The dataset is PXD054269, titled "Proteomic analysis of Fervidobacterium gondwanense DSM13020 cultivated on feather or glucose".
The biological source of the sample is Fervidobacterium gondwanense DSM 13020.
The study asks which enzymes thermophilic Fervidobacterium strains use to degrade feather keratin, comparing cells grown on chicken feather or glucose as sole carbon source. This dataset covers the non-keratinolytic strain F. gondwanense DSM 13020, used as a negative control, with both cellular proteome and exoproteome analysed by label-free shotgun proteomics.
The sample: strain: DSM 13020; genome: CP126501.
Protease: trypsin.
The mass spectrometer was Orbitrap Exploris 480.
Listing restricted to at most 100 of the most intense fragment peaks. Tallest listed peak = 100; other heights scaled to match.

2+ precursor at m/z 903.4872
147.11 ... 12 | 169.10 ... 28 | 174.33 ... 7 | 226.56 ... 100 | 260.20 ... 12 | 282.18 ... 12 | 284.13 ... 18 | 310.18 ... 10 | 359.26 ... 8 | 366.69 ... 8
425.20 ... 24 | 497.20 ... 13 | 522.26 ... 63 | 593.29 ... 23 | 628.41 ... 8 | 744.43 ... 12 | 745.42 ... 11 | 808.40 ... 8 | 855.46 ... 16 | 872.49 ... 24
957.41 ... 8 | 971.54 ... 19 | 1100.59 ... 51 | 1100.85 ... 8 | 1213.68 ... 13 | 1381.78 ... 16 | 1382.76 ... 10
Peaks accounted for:
  147.11 y1
  260.20 y2
  359.26 y3
  744.43 y7
  872.49 y8
  971.54 y9
  1100.59 y10
  1213.68 y11
  1381.78 y13
  310.18 b3
  425.20 b4
  522.26 b5
  593.29 b6
  855.46 y8-NH3
  282.18 a3
  169.10 internal PA
  284.13 internal DPA
Top hit: (-17.03)-QVVDPAIEVQGDNVVIK
Est. probability: 99%
Calculated monoisotopic mass: 1804.9571 Da | Precursor mass error: +1.5 ppm | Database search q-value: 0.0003 | Protein match: Peptide/nickel transport system substrate-binding protein (SAMN02745226_00706, A0A1M7SBG3) | Neutral mass: 1804.960 Da